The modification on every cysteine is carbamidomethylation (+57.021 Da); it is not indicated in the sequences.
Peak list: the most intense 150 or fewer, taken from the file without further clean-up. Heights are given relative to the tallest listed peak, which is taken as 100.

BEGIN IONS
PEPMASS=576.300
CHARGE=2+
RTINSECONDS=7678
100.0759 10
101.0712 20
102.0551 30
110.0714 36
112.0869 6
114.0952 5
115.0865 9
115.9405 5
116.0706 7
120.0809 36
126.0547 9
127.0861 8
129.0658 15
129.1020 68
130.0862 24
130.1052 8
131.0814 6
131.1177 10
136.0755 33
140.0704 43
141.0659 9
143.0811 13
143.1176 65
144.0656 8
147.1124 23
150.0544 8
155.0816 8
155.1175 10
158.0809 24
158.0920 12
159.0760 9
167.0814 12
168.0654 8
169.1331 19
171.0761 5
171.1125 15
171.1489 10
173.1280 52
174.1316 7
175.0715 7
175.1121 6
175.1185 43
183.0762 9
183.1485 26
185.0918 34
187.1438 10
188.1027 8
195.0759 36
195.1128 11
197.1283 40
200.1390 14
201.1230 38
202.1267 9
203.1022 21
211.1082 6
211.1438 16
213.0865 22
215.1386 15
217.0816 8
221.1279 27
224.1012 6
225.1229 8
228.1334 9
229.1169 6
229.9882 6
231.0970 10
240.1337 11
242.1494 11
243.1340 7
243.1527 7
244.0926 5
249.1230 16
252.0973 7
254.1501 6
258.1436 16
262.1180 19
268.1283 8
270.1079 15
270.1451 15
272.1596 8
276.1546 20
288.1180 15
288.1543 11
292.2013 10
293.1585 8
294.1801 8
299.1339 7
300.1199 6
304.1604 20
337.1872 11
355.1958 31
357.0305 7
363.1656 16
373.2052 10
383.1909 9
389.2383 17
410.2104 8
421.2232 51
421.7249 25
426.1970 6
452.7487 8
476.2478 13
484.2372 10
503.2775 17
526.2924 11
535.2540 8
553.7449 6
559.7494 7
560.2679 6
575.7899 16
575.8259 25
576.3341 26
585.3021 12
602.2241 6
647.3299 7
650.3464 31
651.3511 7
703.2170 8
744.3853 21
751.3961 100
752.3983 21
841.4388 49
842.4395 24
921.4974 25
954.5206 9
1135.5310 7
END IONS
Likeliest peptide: ETGITFNLEK [99%]
PTMs: none
Monoisotopic mass: 1150.5870 Da
Neutral mass: 1150.585 Da
Peaks accounted for: y6 = 751.3961, y1-H2O = 129.1020, imm(F) = 120.0809, y5 = 650.3464, a1 = 102.0551, y8 = 921.4974, y1-NH3 = 130.0862, y1 = 147.1124, b2-H2O = 213.0865, a2 = 203.1022, y6 isotope = 752.3983, y2 = 276.1546, y3 = 389.2383, y4 = 503.2775, internal TFN = 363.1656, y2-H2O = 258.1436, b3-H2O = 270.1079, b3 = 288.1180, internal ITFN = 476.2478, b5-H2O = 484.2372, internal TGIT = 373.2052, b2 = 231.0970, b4-H2O = 383.1909, y1-H2O isotope = 130.1052, internal TGI = 272.1596, y5 isotope = 651.3511, internal TGI-H2O = 254.1501

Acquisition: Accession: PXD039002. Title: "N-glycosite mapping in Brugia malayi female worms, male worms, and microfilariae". The specimen is from Brugia malayi. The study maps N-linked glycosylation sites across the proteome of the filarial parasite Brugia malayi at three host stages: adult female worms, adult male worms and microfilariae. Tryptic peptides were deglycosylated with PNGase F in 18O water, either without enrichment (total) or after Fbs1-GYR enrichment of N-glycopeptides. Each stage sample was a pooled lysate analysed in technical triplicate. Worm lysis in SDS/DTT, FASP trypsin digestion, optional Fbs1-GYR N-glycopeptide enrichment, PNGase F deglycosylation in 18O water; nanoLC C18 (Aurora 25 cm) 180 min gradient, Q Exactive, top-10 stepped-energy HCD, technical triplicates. The protease used was trypsin. Measured on Q Exactive.